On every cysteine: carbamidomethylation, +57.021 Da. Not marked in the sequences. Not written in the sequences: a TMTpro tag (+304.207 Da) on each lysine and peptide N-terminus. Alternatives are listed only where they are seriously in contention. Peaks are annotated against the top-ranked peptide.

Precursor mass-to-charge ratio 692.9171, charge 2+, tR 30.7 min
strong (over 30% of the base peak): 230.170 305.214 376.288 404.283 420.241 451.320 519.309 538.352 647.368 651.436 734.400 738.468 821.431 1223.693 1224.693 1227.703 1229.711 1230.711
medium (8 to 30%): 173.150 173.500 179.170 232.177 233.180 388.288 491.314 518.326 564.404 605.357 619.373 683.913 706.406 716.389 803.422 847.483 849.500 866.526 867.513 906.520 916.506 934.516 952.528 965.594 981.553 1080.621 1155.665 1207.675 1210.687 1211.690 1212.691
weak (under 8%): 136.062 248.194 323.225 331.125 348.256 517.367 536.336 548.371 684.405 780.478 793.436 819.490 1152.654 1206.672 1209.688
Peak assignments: 451.320 -> y1 | 538.352 -> y2 | 651.436 -> y3 | 780.478 -> y4 | 867.513 -> y5 | 981.553 -> y6 | 404.283 -> b1 | 518.326 -> b2 | 605.357 -> b3 | 734.400 -> b4 | 847.483 -> b5 | 934.516 -> b6 | 849.500 -> y5-H2O | 716.389 -> b4-H2O | 916.506 -> b6-H2O | 376.288 -> a1 | 706.406 -> a4 | 819.490 -> a5 | 906.520 -> a6 | 683.913 -> p-H2O²⁺ | 684.405 -> p-NH3²⁺ | 331.125 -> NSE internal | 305.214 -> tag ion
Ranked matches:
- VNSEISK, 0.99
Modified residues: only the fixed ones | Chemical formula: C48[13C]14H107N11[15N]4O19 | Theoretical neutral mass: 1383.8219 Da | Intensity explained: 38% | Bond coverage: 6 of 6 | Precursor neutral mass: 1383.820 Da | Stretches of unproven order: none

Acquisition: Sample from Rattus norvegicus. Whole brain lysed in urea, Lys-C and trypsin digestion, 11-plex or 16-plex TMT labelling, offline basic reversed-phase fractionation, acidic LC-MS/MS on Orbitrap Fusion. Recorded for this sample: material: whole brain. The digestion used trypsin. Fragment spectra were generated by HCD and measured on Orbitrap Fusion.